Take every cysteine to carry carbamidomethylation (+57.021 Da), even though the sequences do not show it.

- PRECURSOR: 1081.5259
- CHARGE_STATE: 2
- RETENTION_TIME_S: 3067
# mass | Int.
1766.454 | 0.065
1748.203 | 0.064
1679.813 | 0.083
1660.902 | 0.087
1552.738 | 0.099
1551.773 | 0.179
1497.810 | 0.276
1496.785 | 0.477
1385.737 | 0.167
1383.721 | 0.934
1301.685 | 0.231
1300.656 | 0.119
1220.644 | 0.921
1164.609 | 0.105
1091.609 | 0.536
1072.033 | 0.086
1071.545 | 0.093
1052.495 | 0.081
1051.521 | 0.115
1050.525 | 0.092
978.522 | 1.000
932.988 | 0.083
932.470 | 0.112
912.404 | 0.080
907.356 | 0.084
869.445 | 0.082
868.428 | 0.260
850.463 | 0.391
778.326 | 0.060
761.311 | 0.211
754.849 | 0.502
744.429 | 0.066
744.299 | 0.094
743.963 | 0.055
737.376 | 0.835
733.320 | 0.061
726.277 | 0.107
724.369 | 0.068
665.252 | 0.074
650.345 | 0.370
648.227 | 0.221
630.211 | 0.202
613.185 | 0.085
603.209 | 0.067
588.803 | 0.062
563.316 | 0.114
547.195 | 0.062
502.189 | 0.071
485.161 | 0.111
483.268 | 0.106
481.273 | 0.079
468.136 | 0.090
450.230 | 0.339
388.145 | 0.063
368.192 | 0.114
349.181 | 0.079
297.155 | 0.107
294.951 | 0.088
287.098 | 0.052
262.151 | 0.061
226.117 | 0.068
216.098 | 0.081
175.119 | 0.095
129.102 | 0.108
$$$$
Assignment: TNGDNYLYEIQLSSITSSR via the M+1 peak [90%]
PTMs: none
Molecular formula: C92H145N25O35
Bonds covered: 16 of 18
Protein: Cation-independent mannose-6-phosphate receptor (IGF2R, P11717)
Position in protein: 2166-2184
Observed mass: 2161.037 Da (M+1 peak)
Assigned peaks: y(1) = 175.12, y(2) = 262.15, y(3) = 349.18, y(4) = 450.23, y(5) = 563.32, y(6) = 650.35, y(7) = 737.38, y(8) = 850.46, y(9) = 978.52, y(10) = 1091.61, y(11) = 1220.64, y(12) = 1383.72, y(13) = 1496.79, b(2) = 216.10, b(4) = 388.15, b(5) = 502.19, b(6) = 665.25, b(7) = 778.33, b(5)-NH3 = 485.16, b(6)-NH3 = 648.23, b(7)-NH3 = 761.31, int(NGD) = 287.10
Likely also present: APQALQSYHLAAEEQLSFR, charge 2, m/z 1080.05; its peaks: b(3) = 297.16, b(4) = 368.19, b(5) = 481.27, y(9) = 1050.53, y(11) = 1300.66

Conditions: The material is from Homo sapiens. Digestion protease: trypsin. The data were collected using HCD fragmentation.